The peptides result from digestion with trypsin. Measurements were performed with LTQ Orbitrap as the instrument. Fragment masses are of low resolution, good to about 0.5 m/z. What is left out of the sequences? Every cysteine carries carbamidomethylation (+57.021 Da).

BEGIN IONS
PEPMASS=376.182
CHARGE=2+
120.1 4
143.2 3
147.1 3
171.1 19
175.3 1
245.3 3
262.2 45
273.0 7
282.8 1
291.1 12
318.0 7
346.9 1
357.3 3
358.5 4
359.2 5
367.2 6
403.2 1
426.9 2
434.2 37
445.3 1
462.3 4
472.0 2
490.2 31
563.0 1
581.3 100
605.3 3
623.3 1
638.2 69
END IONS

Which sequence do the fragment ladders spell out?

Precursor m/z 376.182 at 2+ works out to 750.349 Da neutral mass.

y series, reading in from the C-terminus, initial value water plus a proton (19.018):
y1 147.1: +128.1 = K/Q
y2 262.2: +115.1 = D
y4 434.2: +172.0 = a gap, perhaps A + T, or D + G
y5 581.3: +147.1 = F
y6 638.2: +56.9 = G
Remainder from the last y ion to MH+: 113.2 = L/I

Here is the b series, read from the N-terminus and starting from a proton (1.007):
b2 171.1: +170.1 = a gap, perhaps A + V, or G + L/I
b ion 490.2: +319.1 = a gap, perhaps R + Y
b ion 605.3: +115.1 = D
Step from the final b ion to the whole peptide (MH+ - H2O): 128.0 = K/Q

That gives LGF(172.0 Da)D(K/Q); these steps do not settle the rest. I and L are not distinguished.

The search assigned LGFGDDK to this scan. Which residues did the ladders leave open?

GD accounts for the 172.0 gap (calc. 172.048).
Total: 750.355 Da calculated, 750.349 Da from the precursor.

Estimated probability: 0.99
Ions assigned: 120.1 is imm F, 143.2 is a2, 147.1 is y1, 171.1 is b2, 262.2 is y2, 291.1 is y5²⁺, 359.2 is y3-H2O, 367.2 is parent-H2O²⁺, 434.2 is y4, 462.3 is a5, 490.2 is b5, 581.3 is y5, 605.3 is b6, 638.2 is y6